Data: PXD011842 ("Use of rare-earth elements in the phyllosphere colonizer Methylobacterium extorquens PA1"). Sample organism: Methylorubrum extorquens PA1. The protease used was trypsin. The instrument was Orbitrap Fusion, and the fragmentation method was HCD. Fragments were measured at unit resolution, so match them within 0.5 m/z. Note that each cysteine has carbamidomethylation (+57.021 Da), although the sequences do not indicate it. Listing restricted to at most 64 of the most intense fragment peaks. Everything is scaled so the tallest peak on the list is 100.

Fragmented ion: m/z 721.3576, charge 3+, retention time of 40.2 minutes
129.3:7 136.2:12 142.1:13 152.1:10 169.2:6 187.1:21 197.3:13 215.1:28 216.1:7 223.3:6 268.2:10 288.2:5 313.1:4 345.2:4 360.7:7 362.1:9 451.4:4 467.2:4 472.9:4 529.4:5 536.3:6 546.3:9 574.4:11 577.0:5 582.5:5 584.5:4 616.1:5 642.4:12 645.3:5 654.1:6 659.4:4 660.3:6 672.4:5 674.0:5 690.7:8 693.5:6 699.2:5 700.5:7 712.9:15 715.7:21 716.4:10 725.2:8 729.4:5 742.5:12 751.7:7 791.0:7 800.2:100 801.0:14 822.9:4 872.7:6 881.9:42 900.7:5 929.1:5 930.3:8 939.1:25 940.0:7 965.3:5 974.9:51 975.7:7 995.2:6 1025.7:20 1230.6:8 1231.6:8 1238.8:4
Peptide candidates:
#1 LTADYPASIGSSEKPAPDGSAK (confidence 0.99)
Precursor mass error: -1.4 ppm
Intensity explained: 56%
Observed mass: 2161.051 Da
Fragment matches:
800.2 → y_17 2+
974.9 → y_20 2+
881.9 → y_18 2+
215.1 → b_2
939.1 → y_19 2+
187.1 → a_2
197.3 → b_2-H2O
742.5 → y_8
136.2 → Imm-Y
574.4 → y_6
268.2 → b_3-H2O
362.1 → y_4
546.3 → b_5-H2O
1230.6 → y_13
930.3 → y_19-H2O 2+ or y_19-NH3 2+
1231.6 → y_13 M+1
751.7 → y_16 2+
645.3 → y_7
616.1 → y_13 2+
672.4 → y_14 2+
345.2 → y_4-NH3